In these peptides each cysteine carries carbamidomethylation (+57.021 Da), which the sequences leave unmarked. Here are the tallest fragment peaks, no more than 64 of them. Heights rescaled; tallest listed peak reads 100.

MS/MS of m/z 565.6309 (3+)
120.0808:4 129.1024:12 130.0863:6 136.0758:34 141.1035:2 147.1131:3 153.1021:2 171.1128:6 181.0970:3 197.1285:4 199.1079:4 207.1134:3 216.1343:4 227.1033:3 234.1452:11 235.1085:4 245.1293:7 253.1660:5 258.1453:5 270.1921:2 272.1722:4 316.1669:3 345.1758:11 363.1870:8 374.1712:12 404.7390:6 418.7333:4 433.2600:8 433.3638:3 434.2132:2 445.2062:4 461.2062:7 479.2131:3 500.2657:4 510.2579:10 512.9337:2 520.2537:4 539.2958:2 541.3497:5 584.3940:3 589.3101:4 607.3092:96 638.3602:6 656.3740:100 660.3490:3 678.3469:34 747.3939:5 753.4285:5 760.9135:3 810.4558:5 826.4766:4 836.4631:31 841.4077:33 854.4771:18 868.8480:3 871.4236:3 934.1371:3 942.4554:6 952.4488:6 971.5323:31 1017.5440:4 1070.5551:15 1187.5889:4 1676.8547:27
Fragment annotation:
120.0808,F immonium
129.1024,y(1)-H2O
130.0863,y(1)-NH3
136.0758,Y immonium
147.1131,y(1)
171.1128,int(IG)
181.0970,int(PT-H2O)
199.1079,int(PT)
207.1134,int(YA-CO)
216.1343,y(2)-H2O
234.1452,y(2)
235.1085,int(YA)
245.1293,int(PF)
253.1660,b(2)-NH3
270.1921,b(2)
316.1669,int(APF)
345.1758,y(3)-H2O
363.1870,y(3)
374.1712,int(PFE)
418.7333,b(8)-H2O 2+
445.2062,int(APFE)
461.2062,int(PFES)
500.2657,b(9)-H2O 2+
510.2579,y(4)
520.2537,y(9) 2+
541.3497,b(5)
607.3092,y(5)
638.3602,b(6)-H2O
656.3740,b(6)
678.3469,y(6)
753.4285,b(7)
826.4766,a(8)
836.4631,b(8)-H2O
841.4077,y(7)
854.4771,b(8)
942.4554,y(8)
1017.5440,b(9)
1070.5551,b(10)-H2O
Top hit: IRIGTDPTYAPFESK - secure, 99%
Mods: none
Molecular formula: C77H119N19O24
Calculated mass: 1693.8675 Da
Explained intensity: 78%
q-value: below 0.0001
Measured neutral mass: 1693.871 Da
Residues the ladder does not order: I1-R2, I3-T5

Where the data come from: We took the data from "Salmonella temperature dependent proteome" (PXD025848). The sample analysed here came from Salmonella enterica subsp. enterica serovar Typhimurium str. 14028S. The sample: strain: 14028s (NCTC 12023); genotype: wild type; material: whole cell lysate; treatment: growth temperature 20 °C; medium: LB medium. Protease used: trypsin. Acquisition instrument: Q Exactive.